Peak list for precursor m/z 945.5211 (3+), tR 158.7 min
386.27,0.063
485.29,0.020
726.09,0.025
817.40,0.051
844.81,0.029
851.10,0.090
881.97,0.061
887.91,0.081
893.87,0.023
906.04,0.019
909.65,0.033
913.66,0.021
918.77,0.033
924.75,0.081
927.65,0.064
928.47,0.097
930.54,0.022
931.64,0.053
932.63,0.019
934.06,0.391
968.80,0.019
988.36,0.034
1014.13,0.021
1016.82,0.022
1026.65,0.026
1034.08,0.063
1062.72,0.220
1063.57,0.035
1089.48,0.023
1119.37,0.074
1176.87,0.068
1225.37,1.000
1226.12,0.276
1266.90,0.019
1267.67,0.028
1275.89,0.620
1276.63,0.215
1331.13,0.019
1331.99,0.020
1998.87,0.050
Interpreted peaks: 485.29 = y4, 1026.65 = y9, 1267.67 = y11, 1034.08 = y19++, 1062.72 = y20++, 1119.37 = y21++, 1176.87 = y22++, 1225.37 = y23++, 817.40 = y23+++, 1275.89 = y24++, 851.10 = y24+++, 386.27 = b3, 931.64 = b18-H2O++, 887.91 = y25-NH3+++ or y25-H2O+++
Proposed peptide: [Carbamidomethyl]-VQTPDLGGQATTLEVIQAIIEDIKPK
Chance of being right: 0.35
Neutral mass: 2833.541 Da

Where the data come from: The sample originates from Magallana gigas. Recorded for this sample: material: gill mitochondria; extract: phosphoprotein-enriched mitochondrial proteins. The proteins were cleaved with trypsin. The experiment used CID for fragmentation. Fragment tolerance: 0.5 m/z.